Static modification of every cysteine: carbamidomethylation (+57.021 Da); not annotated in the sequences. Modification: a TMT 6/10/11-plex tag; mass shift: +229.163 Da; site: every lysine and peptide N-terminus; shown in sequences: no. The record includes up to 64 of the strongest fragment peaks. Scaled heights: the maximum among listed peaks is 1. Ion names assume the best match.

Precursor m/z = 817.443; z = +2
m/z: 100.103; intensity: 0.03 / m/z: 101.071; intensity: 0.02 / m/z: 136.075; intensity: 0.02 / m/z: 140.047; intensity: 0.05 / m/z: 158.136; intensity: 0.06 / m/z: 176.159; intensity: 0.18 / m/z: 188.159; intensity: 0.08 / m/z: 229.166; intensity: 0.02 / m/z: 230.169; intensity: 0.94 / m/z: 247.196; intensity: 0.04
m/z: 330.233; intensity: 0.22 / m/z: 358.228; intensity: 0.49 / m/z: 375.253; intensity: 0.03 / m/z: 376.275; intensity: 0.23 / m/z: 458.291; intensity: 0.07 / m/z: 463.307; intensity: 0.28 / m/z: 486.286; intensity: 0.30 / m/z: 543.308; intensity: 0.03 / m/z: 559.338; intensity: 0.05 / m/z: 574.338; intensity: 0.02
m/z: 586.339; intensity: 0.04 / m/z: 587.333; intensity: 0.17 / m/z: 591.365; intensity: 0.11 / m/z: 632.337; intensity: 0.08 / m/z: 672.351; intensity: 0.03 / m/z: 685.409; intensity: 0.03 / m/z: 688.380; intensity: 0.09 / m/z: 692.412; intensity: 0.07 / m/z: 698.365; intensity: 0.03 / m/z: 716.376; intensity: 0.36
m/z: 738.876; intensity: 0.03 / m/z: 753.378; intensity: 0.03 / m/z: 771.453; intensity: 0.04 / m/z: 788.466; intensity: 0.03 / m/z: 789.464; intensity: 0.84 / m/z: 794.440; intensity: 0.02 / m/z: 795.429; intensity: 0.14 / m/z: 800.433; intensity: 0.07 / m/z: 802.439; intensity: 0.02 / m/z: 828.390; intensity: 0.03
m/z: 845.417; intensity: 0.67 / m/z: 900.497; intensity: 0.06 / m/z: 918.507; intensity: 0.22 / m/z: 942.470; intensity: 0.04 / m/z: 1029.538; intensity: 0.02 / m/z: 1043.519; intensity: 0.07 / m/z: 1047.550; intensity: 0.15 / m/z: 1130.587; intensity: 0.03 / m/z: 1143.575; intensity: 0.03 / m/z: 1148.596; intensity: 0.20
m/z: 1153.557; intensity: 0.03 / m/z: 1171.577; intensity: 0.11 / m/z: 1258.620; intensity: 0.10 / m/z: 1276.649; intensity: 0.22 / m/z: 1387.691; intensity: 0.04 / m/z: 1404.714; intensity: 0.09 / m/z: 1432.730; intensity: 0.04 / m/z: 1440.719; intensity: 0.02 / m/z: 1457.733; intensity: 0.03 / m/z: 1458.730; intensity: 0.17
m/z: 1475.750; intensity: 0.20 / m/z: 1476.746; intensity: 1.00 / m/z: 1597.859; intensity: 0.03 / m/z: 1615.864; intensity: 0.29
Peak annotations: {"101.07": "Q immonium", "230.17": "intact tag", "330.23": "a1", "358.23": "b1", "376.28": "y1", "458.29": "a2", "463.31": "y2", "486.29": "b2", "559.34": "a3", "574.34": "y3-NH3", "587.33": "b3", "591.37": "y3", "688.38": "a4", "692.41": "y4", "698.37": "b4-H2O", "716.38": "b4", "771.45": "y5-H2O", "789.46": "y5", "828.39": "b5-NH3", "845.42": "b5", "900.50": "y6-H2O", "918.51": "y6", "942.47": "b6", "1029.54": "y7-H2O", "1043.52": "b7", "1047.55": "y7", "1130.59": "y8-H2O", "1143.58": "a8", "1148.60": "y8", "1153.56": "b8-H2O", "1171.58": "b8", "1276.65": "y9"}
Putative peptide: QQTEEPTQSK - 99%
Modified residues: only the fixed ones; Molecular formula: C63[13C]8H118N16[15N]2O25; Theoretical neutral mass: 1632.8725 Da; Share of listed intensity explained: 67%; Backbone bonds with an ion: 9 of 9; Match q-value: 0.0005; Protein match: Class II aldolase/adducin N-terminal domain-containing protein (NEMVEDRAFT_v1g204900, A7S0I0); Location: 483-492; Measured neutral mass: 1632.871 Da; Order not shown by the fragments: none

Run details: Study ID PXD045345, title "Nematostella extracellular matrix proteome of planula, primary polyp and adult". The biological material was derived from Nematostella vectensis. Recorded for this sample: material: decellularized mesoglea (extracellular matrix). Proteins were digested with trypsin. The mass spectrometer used for acquisition was Q Exactive.